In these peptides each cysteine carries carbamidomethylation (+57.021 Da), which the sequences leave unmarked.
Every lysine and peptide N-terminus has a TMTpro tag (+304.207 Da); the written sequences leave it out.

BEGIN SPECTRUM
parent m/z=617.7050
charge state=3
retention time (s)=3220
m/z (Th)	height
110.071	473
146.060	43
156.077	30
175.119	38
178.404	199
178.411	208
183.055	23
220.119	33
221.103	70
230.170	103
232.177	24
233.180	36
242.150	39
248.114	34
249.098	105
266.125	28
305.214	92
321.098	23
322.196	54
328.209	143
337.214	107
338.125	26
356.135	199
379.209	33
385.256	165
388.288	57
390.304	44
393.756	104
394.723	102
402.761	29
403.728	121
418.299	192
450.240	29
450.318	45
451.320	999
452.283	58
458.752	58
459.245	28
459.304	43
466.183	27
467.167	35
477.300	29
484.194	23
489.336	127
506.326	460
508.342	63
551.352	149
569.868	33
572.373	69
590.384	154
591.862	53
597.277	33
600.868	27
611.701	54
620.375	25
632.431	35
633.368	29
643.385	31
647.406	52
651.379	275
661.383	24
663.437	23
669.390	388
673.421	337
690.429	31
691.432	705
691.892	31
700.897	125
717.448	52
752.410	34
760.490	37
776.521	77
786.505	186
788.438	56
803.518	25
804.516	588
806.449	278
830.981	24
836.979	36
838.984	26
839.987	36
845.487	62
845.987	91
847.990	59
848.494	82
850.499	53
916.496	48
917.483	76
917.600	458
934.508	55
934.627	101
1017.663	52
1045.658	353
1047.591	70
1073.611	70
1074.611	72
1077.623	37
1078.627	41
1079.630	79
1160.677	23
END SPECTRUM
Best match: LSSVLIQM[+15.9949]AHK (60%); else LSSLVIQM[+15.9949]AHK (15%)
Precursor neutral mass: 1850.093 Da
What each peak is, assuming the first: 110.071 immonium H; 242.150 int IQ; 305.214 intact tag; 390.304 a1; 403.728 y4^2+; 418.299 b1; 451.320 y1; 459.245 y5-NH3^2+; 484.194 int QM[+15.9949]AH; 611.701 prec-H2O^3+; 663.437 a4; 673.421 b4-H2O; 691.432 b4; 691.892 b10-H2O^2+; 700.897 b10^2+; 776.521 a5; 786.505 b5-H2O; 788.438 y4-H2O; 804.516 b5; 806.449 y4; 917.483 y5-NH3; 917.600 b6; 934.508 y5; 1017.663 a7; 1045.658 b7; 1047.591 y6; 1160.677 y7

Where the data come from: Origin (species): Homo sapiens. Digestion of the proteins employed trypsin. The measurements used Orbitrap Fusion Lumos as the mass spectrometer and HCD for fragmentation.